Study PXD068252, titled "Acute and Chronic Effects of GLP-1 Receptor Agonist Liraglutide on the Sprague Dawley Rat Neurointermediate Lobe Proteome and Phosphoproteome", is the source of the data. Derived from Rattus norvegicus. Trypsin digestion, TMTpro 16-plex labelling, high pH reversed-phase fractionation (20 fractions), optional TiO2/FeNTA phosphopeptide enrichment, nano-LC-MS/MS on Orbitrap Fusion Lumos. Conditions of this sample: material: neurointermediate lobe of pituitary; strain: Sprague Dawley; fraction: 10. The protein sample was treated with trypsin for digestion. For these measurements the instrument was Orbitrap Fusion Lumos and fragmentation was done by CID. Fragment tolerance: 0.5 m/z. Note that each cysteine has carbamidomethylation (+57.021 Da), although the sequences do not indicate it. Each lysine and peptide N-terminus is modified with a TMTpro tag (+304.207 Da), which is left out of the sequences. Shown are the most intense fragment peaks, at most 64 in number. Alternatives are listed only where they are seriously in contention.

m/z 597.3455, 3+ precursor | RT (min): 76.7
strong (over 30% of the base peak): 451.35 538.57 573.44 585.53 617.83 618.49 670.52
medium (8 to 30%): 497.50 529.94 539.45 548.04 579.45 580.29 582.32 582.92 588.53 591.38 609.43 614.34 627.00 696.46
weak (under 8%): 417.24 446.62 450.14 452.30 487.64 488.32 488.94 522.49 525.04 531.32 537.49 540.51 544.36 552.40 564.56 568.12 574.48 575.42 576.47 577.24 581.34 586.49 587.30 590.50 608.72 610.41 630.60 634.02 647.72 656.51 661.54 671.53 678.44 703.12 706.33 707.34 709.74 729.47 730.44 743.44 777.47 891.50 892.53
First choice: DLPVYTTSASK
Reliability: 99%
Mods: only the fixed ones
Mass error: +1.6 ppm
Share of listed intensity explained: 54%
Bond coverage: 7 of 10
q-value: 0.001
Neutral mass: 1789.015 Da
Interpreted peaks: y1 = 451.35; y2 = 538.57; y3 = 609.43; y4 = 696.46; y7(2+) = 531.32; b4 = 729.47; b5 = 892.53; b6(2+) = 497.50; b7(2+) = 548.04; b9(2+) = 627.00; b10(2+) = 670.52; y4-H2O = 678.44; b8-H2O(2+) = 582.32; b9-H2O(2+) = 617.83; y1 13C = 452.30; y2 13C = 539.45; y3 13C = 610.41; b4 13C = 730.44